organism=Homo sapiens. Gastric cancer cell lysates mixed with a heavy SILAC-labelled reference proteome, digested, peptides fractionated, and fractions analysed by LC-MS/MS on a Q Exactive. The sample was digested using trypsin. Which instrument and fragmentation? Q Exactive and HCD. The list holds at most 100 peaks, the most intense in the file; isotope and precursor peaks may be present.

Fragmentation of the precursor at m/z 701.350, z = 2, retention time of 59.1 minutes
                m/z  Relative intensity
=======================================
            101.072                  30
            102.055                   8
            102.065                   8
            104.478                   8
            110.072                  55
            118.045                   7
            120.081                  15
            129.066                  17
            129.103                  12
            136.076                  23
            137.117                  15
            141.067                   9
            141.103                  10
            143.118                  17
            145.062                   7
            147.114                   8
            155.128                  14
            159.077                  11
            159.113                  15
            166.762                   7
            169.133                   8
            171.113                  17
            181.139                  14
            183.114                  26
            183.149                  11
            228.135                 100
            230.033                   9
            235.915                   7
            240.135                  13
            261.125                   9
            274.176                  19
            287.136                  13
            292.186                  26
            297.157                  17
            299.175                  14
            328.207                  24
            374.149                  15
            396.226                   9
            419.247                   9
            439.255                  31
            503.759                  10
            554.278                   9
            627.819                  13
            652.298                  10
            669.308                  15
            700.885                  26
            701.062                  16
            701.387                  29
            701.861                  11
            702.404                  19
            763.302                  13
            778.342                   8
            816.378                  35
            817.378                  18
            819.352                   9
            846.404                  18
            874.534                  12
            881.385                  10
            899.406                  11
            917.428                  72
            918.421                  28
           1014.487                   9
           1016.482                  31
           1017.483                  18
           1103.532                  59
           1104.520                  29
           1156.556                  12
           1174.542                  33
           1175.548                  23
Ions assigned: 101.072 -> a2, 110.072 -> immonium H, 120.081 -> immonium F, 129.066 -> b2, 137.117 -> y1-H2O, 141.067 -> int AS-H2O, 143.118 -> int AV-CO, 155.128 -> y1, 159.077 -> int AS, 171.113 -> int AV, 228.135 -> b3, 274.176 -> y2-H2O, 292.186 -> y2, 299.175 -> b4, 439.255 -> y3, 554.278 -> y4, 669.308 -> y5, 816.378 -> y6, 817.378 -> y6 M+1, 899.406 -> y7-H2O, 917.428 -> y7, 1016.482 -> y8, 1017.483 -> y8 M+1, 1103.532 -> y9, 1156.556 -> y10-H2O
Candidate: GAVASVTFDDFHK(+8)
Est. probability: 99%
Share of listed intensity explained: 52%
Bonds covered: 11 of 12
Source protein: Major vault protein (MVP, Q14764)
Location: 581-593
Order not shown by the fragments: G1-A2